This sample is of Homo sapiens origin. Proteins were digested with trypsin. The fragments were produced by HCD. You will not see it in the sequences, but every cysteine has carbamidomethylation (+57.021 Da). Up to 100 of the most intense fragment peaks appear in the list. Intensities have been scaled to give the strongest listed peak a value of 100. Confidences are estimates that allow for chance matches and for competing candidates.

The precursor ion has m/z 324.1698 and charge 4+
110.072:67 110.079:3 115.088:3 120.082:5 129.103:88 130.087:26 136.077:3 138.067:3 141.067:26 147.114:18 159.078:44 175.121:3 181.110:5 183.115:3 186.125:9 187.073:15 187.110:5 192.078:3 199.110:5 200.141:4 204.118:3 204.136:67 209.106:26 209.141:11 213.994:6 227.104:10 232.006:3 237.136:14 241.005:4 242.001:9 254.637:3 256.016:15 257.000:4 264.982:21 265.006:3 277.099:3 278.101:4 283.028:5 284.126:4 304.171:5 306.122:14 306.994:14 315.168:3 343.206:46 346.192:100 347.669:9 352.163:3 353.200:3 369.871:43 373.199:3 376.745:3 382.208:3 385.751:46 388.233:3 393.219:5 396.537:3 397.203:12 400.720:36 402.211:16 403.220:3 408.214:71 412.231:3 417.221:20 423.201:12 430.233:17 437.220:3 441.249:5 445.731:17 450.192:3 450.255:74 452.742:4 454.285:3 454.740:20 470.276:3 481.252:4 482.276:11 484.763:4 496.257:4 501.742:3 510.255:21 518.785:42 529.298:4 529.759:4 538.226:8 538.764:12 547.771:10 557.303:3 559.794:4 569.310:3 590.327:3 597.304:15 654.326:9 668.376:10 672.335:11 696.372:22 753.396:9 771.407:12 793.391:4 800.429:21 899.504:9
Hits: {"ADAHVN[+0.9840]RVPEGK": "almost certain"}
Modifications: deamidation on N6 | Molecular formula: C54H88N18O19 | Error: +2.1 ppm | Protein: GRAM domain-containing protein 2B (GRAMD2B, Q96HH9) | Residues: 305-316 | Species: Homo sapiens | Neutral mass: 1292.650 Da
What each peak is: 110.072 (immonium H), 129.103 (y_1-H2O), 130.087 (y_1-NH3), 147.114 (y_1), 159.078 (a_2), 181.110 (int(AH-CO)), 186.125 (y_2-H2O), 187.073 (b_2), 187.110 (y_2-NH3), 199.110 (int(PE-CO)), 204.136 (y_2), 209.106 (int(AH)), 209.141 (int(HV-CO)), 227.104 (int(PE)), 237.136 (int(HV)), 284.126 (int(PEG)), 315.168 (y_3-H2O), 343.206 (y_6++), 346.192 (y_9+++), 352.163 (int(HVN[+0.9840])), 369.871 (y_10+++), 400.720 (y_7++), 408.214 (y_11+++), 423.201 (int(DAHV)), 430.233 (y_4), 441.249 (y_8-H2O++), 450.255 (y_8++), 470.276 (int(VN[+0.9840]RV)), 481.252 (b_9++), 482.276 (int(RVPE)), 518.785 (y_9++), 529.298 (y_5), 668.376 (y_6-NH3), 800.429 (y_7), 899.504 (y_8)